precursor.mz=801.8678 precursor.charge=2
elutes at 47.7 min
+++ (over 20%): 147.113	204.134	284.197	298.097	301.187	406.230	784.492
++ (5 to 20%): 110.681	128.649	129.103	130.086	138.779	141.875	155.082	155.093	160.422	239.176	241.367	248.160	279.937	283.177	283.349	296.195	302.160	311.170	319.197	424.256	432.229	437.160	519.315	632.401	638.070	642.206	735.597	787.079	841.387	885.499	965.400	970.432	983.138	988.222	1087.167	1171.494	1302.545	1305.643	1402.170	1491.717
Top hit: HC[+57.0215]LDTTLENSMPGK, confident
PTMs: carbamidomethylation on C2
Chemical formula: C65H107N19O24S2
Precursor error: +2.0 ppm
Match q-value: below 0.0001
Neutral mass: 1601.721 Da
Peak labels:
| m/z | ion |
|---|---|
| 129.103 | y1-H2O |
| 130.086 | y1-NH3 |
| 147.113 | y1 |
| 204.134 | y2 |
| 283.177 | y3-H2O |
| 298.097 | b2 |
| 301.187 | y3 |
| 432.229 | y4 |
| 841.387 | b7 |
| 970.432 | b8 |
| 1302.545 | b11 |
| 1305.643 | y12 |

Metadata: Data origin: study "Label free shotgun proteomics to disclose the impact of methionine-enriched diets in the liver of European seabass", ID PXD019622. The biological source of the sample is Dicentrarchus labrax. Sample details: material: liver; time: 85 days of feeding. The protease here was trypsin. Recorded on Q Exactive.